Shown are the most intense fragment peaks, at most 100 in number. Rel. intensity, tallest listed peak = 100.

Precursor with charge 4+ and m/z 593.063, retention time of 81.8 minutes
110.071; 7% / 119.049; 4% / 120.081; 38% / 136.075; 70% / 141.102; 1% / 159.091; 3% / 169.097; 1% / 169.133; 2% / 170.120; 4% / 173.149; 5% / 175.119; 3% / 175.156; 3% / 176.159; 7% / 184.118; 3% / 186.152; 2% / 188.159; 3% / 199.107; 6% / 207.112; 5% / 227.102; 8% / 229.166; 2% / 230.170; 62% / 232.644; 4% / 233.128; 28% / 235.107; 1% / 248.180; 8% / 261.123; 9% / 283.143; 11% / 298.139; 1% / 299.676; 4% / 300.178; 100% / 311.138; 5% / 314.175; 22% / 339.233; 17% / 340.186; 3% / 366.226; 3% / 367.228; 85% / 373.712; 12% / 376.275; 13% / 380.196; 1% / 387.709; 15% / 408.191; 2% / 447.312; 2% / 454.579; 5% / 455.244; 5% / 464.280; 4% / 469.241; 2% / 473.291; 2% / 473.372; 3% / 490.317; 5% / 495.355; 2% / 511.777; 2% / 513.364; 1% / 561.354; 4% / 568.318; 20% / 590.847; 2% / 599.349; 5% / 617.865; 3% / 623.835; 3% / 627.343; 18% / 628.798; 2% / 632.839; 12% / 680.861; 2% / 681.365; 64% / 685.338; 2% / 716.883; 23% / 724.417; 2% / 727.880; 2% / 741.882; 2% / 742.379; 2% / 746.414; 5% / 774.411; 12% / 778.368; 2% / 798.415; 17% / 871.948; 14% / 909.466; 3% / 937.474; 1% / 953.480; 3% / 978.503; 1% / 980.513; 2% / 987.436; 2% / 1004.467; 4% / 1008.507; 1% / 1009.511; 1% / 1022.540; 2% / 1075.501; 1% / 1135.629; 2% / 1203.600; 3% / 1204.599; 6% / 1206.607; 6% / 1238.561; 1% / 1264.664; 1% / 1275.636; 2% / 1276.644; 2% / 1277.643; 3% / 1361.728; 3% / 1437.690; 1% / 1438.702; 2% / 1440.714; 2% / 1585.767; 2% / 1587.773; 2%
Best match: none found

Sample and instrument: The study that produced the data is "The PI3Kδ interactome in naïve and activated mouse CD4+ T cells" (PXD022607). This one is from Mus musculus. Digest: trypsin. Setup: Q Exactive Plus, HCD.